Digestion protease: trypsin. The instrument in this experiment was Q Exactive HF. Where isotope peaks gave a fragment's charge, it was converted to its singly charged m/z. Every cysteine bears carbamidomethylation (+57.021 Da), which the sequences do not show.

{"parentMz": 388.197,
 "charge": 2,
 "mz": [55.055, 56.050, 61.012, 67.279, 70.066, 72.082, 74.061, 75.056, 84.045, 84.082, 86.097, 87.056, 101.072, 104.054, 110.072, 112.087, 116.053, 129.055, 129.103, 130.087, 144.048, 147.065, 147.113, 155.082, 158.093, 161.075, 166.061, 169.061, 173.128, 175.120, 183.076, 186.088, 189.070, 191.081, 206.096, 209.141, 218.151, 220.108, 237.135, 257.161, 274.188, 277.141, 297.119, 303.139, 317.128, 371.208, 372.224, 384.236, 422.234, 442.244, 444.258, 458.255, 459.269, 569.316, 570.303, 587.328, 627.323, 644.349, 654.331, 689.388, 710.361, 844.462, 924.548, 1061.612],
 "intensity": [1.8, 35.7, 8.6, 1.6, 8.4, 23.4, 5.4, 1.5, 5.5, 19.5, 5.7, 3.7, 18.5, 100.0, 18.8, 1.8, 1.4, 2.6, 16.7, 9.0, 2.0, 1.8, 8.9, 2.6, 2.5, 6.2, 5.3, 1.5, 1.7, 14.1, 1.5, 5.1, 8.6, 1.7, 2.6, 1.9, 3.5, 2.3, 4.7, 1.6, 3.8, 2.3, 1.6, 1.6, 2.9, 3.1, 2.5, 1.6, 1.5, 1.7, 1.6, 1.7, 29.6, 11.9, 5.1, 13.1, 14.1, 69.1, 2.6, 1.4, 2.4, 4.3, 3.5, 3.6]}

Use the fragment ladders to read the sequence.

Precursor m/z 388.197, charge 2+, neutral mass 774.379 Da.

For the y series, read from the C-terminus and start from water plus a proton (19.018):
y1 175.120: +156.102 = R
y2 274.188: +99.068 = V
y4 459.269: +185.081 = possibly A + N, or G + Q (order not shown)
y5 587.328: +128.059 = Q
y6 644.349: +57.021 = G
The last y ion falls 131.04 short of MH+, which corresponds to M

Stepping through the b ions from the N-terminus, beginning from a proton (1.007):
b2 189.070: +188.063 = possibly G + M, or S + T (order not shown)
b3 317.128: +128.058 = Q

The steps fix MGQ<gap 185.081>VR, where a mass stands for residues that they leave open.

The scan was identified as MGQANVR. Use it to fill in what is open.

185.081 Da is AN, whose residues add up to 185.080.
The peptide's calculated mass is 774.381 Da.

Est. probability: 98%
Annotation: Imm-V 72.082, Imm-Q-NH3 84.045, Imm-N 87.056, Imm-Q 101.072, Imm-M 104.054, Imm-R-NH3 112.087, y1-NH3 158.093, a2 161.075, y1 175.120, internal-GQ 186.088, b2 189.070, y2-NH3 257.161, y2 274.188, b3 317.128, y3-NH3 371.208, y4-NH3 442.244, y4 459.269, y5-NH3 570.303, y5 587.328, y6-NH3 627.323, y6 644.349